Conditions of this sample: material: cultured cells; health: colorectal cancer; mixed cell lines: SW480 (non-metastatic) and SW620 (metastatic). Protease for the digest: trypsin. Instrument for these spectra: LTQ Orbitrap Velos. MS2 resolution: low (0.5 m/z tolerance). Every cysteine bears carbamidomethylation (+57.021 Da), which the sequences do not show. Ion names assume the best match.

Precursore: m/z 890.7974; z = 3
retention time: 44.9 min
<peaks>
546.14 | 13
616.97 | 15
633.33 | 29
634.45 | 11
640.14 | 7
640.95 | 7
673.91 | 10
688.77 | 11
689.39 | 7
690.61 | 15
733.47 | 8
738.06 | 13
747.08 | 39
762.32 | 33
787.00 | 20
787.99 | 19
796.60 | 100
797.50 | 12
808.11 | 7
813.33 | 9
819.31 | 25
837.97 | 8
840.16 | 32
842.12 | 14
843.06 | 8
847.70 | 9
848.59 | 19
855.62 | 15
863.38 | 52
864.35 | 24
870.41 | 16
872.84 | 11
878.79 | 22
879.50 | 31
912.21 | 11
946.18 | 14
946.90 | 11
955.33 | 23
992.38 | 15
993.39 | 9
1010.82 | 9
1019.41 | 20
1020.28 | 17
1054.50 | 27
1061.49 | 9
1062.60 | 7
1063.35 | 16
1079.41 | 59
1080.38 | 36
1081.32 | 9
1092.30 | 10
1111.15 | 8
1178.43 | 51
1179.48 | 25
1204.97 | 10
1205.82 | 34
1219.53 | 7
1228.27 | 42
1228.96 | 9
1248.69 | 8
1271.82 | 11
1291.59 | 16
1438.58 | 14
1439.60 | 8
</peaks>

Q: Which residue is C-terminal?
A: That is arginine (R).

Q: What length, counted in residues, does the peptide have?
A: A total of 23 residues.

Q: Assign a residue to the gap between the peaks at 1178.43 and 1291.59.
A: Observed difference: 113.16. Matching residue: leucine or isoleucine (L/I). Residue mass: 113.08.

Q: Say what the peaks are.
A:
633.33  y6
762.32  y7 +E
863.38  y8 +T
992.38  y9 +E
1079.41  y10 +S
1178.43  y11 +V
1291.59  y12 +L
1438.58  y13 +F
1111.15  y19^2+
787.00  y20^3+ +H
1228.27  y21^2+ +P
819.31  y21^3+
1271.82  y22^2+ +S
616.97  b10^2+
690.61  b11^2+ +F
747.08  b12^2+ +L
796.60  b13^2+ +V
840.16  b14^2+ +S
1019.41  b17^2+ +ETE
1204.97  b21^2+
1248.69  b22^2+ +S
1061.49  y10-H2O
738.06  b12-H2O^2+
946.18  b16-H2O^2+
634.45  y6 iso1
864.35  y8 iso1
993.39  y9 iso1
1062.60  y10-H2O iso1
1080.38  y10 iso1
1439.60  y13 iso1

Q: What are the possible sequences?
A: KSPHLEKFHQFLVSETESGNISR [high]

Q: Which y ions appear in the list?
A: y6, y7, y8, y9, y10, y11, y12, y13, y19, y20, y21 and y22.

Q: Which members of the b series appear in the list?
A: b10, b11, b12, b13, b14, b17, b21 and b22.